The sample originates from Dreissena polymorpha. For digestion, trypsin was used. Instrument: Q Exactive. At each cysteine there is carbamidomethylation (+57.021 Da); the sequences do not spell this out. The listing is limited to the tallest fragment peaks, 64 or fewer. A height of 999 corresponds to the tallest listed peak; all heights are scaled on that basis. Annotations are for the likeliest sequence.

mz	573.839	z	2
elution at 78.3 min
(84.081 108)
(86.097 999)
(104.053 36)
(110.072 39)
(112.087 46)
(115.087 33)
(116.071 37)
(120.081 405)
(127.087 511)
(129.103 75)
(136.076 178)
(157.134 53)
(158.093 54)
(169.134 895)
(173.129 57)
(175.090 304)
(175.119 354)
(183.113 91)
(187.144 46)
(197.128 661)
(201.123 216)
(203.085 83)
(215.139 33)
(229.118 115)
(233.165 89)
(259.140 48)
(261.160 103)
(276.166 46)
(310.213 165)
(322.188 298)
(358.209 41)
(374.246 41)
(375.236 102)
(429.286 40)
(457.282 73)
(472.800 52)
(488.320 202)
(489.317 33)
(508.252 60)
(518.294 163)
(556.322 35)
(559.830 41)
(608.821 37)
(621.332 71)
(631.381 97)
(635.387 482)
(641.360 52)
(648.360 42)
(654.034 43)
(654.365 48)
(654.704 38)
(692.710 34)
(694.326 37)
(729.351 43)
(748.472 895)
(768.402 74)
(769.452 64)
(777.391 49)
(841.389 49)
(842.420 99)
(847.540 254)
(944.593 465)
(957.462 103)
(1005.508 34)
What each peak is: 175.119 is y1, 276.166 is y2, 375.236 is y3, 488.320 is y4, 635.387 is y5, 748.472 is y6, 847.540 is y7, 944.593 is y8, 472.800 is y8++, 203.085 is b2, 158.093 is y1-NH3, 259.140 is y2-NH3, 358.209 is y3-NH3, 175.090 is a2, 169.134 is int(PV-CO), 173.129 is int(VT-CO), 183.113 is int(VT-H2O), 197.128 is int(PV), 201.123 is int(VT), 233.165 is int(LF-CO), 261.160 is int(LF), 310.213 is int(PVL), 374.246 is int(LFI), 457.282 is int(PVLF), 86.097 is immonium L/I, 104.053 is immonium M, 112.087 is immonium R-NH3, 120.081 is immonium F
Best hit: AMPVLFIVTR, probability 99%
Modified residues: none
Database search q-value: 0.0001
Source protein: glutamine--fructose-6-phosphate transaminase (isomerizing) (DPMN_029945, A0A9D4RHL1)
Precursor neutral mass: 1145.663 Da
Order taken from the database: A1-M2
Probably co-isolated: KPM(+15.99)TGYFLFLADFR, charge 3, m/z 574.63; its peaks: 322.188 is y2, 508.252 is y4, 621.332 is y5, 694.326 is b6, 768.402 is y6, 841.389 is b7